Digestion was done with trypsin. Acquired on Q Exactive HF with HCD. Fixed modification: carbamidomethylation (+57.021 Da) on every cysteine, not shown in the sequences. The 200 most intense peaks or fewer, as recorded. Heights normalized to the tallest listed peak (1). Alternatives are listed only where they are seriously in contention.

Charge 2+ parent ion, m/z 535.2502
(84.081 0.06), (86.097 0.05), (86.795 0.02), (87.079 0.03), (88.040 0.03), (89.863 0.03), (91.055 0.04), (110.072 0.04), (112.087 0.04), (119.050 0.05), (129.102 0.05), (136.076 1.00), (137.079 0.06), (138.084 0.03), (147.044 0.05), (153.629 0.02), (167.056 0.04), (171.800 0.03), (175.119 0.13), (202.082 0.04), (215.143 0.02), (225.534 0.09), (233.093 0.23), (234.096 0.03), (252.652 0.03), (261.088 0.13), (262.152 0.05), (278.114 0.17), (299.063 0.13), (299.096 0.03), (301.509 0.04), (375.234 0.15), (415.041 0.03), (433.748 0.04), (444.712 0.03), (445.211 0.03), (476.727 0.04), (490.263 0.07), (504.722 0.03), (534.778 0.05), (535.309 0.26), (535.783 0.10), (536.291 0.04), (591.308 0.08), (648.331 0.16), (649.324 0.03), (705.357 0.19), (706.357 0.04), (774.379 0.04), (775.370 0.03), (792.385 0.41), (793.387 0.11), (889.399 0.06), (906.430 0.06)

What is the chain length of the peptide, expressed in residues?
The peptide is 10 residues long.

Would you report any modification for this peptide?
None.

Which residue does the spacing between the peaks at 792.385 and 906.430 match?
Taking the difference yields 114.045, in agreement with asparagine (N), residue mass 114.043.

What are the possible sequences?
* YNSGGTDLSR, very high

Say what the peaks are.
86.097 -> L/I immonium | 88.040 -> D immonium | 112.087 -> R-NH3 immonium | 136.076 -> Y immonium | 137.079 -> Y immonium+i | 175.119 -> y1 | 202.082 -> internal NS | 261.088 -> b2-NH3 | 262.152 -> y2 | 278.114 -> b2 | 375.234 -> y3 | 444.712 -> y9-H2O(2+) | 445.211 -> y9-NH3(2+) | 490.263 -> y4 | 591.308 -> y5 | 648.331 -> y6 | 705.357 -> y7 | 706.357 -> y7+i | 774.379 -> y8-H2O | 792.385 -> y8 | 793.387 -> y8+i | 889.399 -> y9-NH3 | 906.430 -> y9

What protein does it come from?
DUF3073 domain-containing protein (OGH68_17455, A0ABY6I7X5), residues 19 to 28.

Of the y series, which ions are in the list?
y1, y2, y3, y4, y5, y6, y7, y8 and y9.

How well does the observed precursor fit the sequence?
Error in ppm: +2.1 (calculated m/z 535.2491).

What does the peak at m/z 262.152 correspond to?
At m/z 262.152 the ion is y2, which denotes the last 2 residues (SR), charge 1+.